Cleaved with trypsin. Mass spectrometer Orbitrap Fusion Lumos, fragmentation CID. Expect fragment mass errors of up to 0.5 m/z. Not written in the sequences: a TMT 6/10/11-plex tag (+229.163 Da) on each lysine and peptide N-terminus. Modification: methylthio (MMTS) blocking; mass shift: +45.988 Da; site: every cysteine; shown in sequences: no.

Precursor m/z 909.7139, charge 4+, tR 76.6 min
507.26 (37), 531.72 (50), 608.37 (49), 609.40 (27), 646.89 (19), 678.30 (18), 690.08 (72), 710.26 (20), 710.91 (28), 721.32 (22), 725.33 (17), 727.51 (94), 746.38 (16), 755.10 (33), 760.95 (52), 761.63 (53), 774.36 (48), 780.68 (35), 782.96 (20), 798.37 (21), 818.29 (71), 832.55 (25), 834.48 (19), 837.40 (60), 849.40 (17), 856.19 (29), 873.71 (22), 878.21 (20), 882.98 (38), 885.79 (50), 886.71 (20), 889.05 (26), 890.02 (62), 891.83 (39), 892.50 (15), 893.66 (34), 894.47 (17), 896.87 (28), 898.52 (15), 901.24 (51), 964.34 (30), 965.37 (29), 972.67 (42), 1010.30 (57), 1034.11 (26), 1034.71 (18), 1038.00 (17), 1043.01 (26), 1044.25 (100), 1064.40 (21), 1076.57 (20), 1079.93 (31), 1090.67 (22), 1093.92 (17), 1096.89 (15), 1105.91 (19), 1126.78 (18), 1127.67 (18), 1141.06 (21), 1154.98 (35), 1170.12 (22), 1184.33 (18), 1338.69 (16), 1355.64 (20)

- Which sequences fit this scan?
  RPSCDIDKPPPNIELTGNGYNELTGQFR
Reliability: very strong

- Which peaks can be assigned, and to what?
  y4 = 507.26, b7(2+) = 531.72, y5 = 608.37, y12(2+) = 678.30, b14(3+) = 690.08, y6 = 721.32, b15(3+) = 727.51, b18(3+) = 818.29, b5 = 834.48, b19(3+) = 837.40, b11(2+) = 856.19, y8 = 964.34, b22(3+) = 972.67, b23(3+) = 1010.30, b14(2+) = 1034.11, b15(2+) = 1090.67, y9 = 1127.67, b16(2+) = 1141.06, y12-NH3 = 1338.69, y12 = 1355.64